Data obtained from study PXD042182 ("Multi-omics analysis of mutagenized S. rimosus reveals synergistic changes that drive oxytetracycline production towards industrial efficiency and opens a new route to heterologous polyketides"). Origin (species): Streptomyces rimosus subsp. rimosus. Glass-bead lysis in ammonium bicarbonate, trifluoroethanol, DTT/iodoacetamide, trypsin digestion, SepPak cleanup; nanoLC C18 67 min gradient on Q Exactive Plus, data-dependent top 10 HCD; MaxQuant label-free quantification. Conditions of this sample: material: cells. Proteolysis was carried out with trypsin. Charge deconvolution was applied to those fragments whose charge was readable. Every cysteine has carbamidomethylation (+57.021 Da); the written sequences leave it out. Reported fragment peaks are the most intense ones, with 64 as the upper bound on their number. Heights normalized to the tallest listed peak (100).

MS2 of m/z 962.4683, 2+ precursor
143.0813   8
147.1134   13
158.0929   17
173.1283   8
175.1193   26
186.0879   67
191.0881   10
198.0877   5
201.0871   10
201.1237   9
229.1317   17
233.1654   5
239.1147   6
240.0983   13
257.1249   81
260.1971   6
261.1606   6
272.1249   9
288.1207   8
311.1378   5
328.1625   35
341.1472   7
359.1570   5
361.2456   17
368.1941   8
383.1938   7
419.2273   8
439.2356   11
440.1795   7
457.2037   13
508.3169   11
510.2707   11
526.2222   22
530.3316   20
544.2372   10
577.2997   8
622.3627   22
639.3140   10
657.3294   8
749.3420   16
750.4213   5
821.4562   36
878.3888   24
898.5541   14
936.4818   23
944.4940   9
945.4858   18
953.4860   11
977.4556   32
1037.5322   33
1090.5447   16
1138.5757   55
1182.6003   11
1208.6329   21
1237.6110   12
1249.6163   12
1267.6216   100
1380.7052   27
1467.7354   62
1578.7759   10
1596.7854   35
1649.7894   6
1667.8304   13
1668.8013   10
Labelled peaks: 147.1134 y1 +K | 260.1971 y2 +I | 361.2456 y3 +T | 508.3169 y4 +F | 622.3627 y5 +N | 750.4213 y6 +Q | 821.4562 y7 +A | 936.4818 y8 +D | 1037.5322 y9 +T | 1138.5757 y10 +T | 1267.6216 y11 +E | 1380.7052 y12 +I | 1467.7354 y13 +S | 1596.7854 y14 +E | 1667.8304 y15 +A | 186.0879 b2 +NA | 257.1249 b3 +A | 328.1625 b4 +A | 457.2037 b5 +E | 544.2372 b6 +S | 657.3294 b7 +I | 1249.6163 y11-H2O | 1578.7759 y14-H2O | 1649.7894 y15-H2O | 239.1147 b3-H2O | 240.0983 b3-NH3 | 311.1378 b4-NH3 | 440.1795 b5-NH3 | 526.2222 b6-H2O | 639.3140 b7-H2O | 158.0929 a2 | 229.1317 a3 | 143.0813 internal-AA | 173.1283 internal-SI-CO | 201.0871 internal-AE | 201.1237 internal-SI | 272.1249 internal-AAE | 288.1207 internal-AES | 359.1570 internal-AAES
Proposed peptide: NAAAESIETTDAQNFTIK - 0.99
Error: -0.1 ppm
Share of listed intensity explained: 73%
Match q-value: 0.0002
Order taken from the database: N1-A2